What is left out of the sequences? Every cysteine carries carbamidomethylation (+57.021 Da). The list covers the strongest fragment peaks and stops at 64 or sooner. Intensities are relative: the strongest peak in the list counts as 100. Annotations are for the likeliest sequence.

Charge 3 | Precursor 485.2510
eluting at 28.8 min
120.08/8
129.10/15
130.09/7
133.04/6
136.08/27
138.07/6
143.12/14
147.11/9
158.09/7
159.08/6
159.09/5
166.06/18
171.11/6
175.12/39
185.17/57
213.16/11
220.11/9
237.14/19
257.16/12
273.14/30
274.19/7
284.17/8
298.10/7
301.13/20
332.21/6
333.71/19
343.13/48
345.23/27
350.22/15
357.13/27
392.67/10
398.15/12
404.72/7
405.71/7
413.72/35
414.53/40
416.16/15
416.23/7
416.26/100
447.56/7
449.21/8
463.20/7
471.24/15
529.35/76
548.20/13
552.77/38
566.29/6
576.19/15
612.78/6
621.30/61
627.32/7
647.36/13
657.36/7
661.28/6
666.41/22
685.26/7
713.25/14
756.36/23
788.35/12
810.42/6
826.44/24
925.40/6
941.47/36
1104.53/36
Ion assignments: 175.12 -> y1 +R, 274.19 -> y2 +V, 345.23 -> y3 +A, 416.26 -> y4 +A, 529.35 -> y5 +L, 666.41 -> y6 +H, 333.71 -> y6^2+, 826.44 -> y7 +C, 413.72 -> y7^2+, 941.47 -> y8 +D, 471.24 -> y8^2+, 1104.53 -> y9 +Y, 552.77 -> y9^2+, 621.30 -> y10^2+ +H, 414.53 -> y10^3+, 447.56 -> y11^3+ +V, 213.16 -> b2 +IV, 350.22 -> b3 +H, 788.35 -> b6 +YDC, 925.40 -> b7 +H, 463.20 -> b7^2+, 158.09 -> y1-NH3, 257.16 -> y2-NH3, 612.78 -> y10-NH3^2+, 332.21 -> b3-H2O, 185.17 -> a2, 143.12 -> int. AV-CO, 171.11 -> int. AV, 237.14 -> int. VH, 273.14 -> int. HY-CO, 298.10 -> int. CH, 301.13 -> int. HY, 416.16 -> int. HYD, 576.19 -> int. HYDC, 133.04 -> imm. C(cam), 136.08 -> imm. Y
Assignment: IVHYDCHLAAVR
Reliability: high
Formula: C64H100N20O17S
Intensity explained: 73%
Observed mass: 1452.731 Da
Termini: one end was not made by the enzyme

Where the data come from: Proteins were digested with trypsin. Instrument: Orbitrap Exploris 480, HCD.